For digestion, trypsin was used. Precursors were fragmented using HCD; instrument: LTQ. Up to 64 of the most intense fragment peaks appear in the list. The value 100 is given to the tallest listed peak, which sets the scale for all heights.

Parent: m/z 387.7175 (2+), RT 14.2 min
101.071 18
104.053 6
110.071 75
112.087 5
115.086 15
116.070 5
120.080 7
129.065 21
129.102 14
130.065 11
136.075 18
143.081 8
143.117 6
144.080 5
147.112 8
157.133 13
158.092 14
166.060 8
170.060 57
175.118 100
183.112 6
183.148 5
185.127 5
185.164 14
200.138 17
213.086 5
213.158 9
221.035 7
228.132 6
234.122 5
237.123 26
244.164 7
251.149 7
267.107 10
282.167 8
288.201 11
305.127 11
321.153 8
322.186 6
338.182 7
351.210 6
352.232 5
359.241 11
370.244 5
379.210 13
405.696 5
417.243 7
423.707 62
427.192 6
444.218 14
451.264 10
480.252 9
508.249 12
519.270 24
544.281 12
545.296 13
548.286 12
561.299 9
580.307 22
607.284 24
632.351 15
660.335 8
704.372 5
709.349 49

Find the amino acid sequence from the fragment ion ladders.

The 2+ precursor at m/z 387.7175 corresponds to a neutral mass of 773.420 Da.

For the y series, read from the C-terminus and start from water plus a proton (19.018):
y1 175.118: +156.100 = R
y2 288.201: +113.083 = L/I
y3 359.241: +71.040 = A
y4 519.270: +160.029 = C(+57.02)
y5 632.351: +113.081 = L/I
From the end of the y ladder to the whole peptide (MH+): 142.08 = perhaps A + A

Together the steps give [gap 142.08]LC(cam)ALR, with each open stretch written as its mass. Mass does not tell L from I, so L stands for either.

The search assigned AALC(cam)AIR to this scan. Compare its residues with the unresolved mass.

The gap of 142.08 is AA, calculated 142.074.
Whole peptide: calculated 773.422 Da, measured 773.420.

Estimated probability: 0.98
Ion assignments: 112.087 = imm(R-NH3), 115.086 = a_2, 143.081 = b_2, 158.092 = y_1-NH3, 175.118 = y_1, 288.201 = y_2, 359.241 = y_3, 379.210 = parent-NH3(2+), 519.270 = y_4, 632.351 = y_5